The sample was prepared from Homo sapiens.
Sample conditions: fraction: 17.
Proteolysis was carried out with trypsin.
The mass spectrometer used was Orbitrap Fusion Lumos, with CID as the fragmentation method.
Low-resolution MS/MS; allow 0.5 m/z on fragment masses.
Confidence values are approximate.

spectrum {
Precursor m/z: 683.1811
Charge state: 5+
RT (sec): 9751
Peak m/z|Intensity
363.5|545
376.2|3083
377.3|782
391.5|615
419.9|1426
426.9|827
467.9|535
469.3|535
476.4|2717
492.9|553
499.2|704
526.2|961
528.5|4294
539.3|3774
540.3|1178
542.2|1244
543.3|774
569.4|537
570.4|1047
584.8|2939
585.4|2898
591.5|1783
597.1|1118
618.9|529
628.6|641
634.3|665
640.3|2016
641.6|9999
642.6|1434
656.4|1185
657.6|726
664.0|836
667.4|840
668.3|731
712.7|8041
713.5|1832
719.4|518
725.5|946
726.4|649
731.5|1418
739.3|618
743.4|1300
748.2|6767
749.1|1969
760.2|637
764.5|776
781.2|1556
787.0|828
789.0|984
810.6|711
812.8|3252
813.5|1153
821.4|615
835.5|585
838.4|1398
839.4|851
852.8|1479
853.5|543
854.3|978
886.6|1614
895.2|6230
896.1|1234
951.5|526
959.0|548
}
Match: (+229.16)-TVLLSLQALLAAAEPDDPQDAVVANQYK(+229.16)
Conf.: near certain
Modified residues: a TMT 6/10/11-plex tag on the N-terminus and a TMT 6/10/11-plex tag on K28 | Formula: C147[13C]8H253N35[15N]2O48 | Calculated monoisotopic mass: 3410.8703 Da | Mass error: -0.3 ppm | Share of listed intensity explained: 42% | Bonds covered: 14 of 27 | Protein: Ubiquitin-conjugating enzyme E2 K (UBE2K, P61086) | Neutral mass: 3410.869 Da | Order not fixed by the main ion series: T1-L4, L6-A8, L9-A12, A13-E14, P15-D16, P18-Q19, D20-V22
Peak identities:
376.2: y1
377.3: y1 iso1
426.9: y5++
476.4: y6++
528.5: b8++
539.3: y2
540.3: y2 iso1
618.9: y9++
656.4: b4
667.4: y3
712.7: b12++
725.5: b5-H2O
731.5: y11++
743.4: b5
781.2: y4
789.0: y12++
812.8: b14++
835.5: y5-NH3
895.2: y14++
951.5: y6